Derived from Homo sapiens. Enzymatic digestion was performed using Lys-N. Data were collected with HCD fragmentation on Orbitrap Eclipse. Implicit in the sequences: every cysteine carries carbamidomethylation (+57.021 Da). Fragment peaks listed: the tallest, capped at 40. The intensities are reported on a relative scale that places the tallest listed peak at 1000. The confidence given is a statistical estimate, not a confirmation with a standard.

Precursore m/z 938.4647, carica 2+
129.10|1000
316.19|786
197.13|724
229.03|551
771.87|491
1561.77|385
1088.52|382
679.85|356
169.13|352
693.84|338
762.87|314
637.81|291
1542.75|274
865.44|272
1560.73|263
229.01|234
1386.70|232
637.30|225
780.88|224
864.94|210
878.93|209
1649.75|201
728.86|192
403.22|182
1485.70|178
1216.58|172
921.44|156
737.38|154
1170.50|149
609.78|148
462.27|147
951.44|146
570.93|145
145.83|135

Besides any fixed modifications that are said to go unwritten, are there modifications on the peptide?
No, none to report.

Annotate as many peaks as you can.
316.19 -> y3+ | 403.22 -> y4+ | 1485.70 -> y14+ | 462.27 -> b4+ | 1088.52 -> b9+ | 1216.58 -> b10+ | 637.30 -> b11++ | 693.84 -> b12++ | 1560.73 -> b14+ | 780.88 -> b14++ | 878.93 -> b16++ | 1542.75 -> b14-H2O+ | 771.87 -> b14-H2O++ | 169.13 -> internal PV-CO | 197.13 -> internal PV | 637.81 -> b11++ M+1

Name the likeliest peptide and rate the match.
KVYACEVTHQGLSSPVT
How sure: confident

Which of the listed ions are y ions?
y3, y4 and y14.

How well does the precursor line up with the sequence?
Compared with the calculated m/z (938.4671), the error amounts to -2.6 ppm.

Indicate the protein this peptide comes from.
Immunoglobulin kappa constant (IGKC, P01834), residues 83 to 99; the same sequence is also encoded elsewhere (other genes: 1).

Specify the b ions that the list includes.
b4, b9, b10, b11, b12, b14 and b16.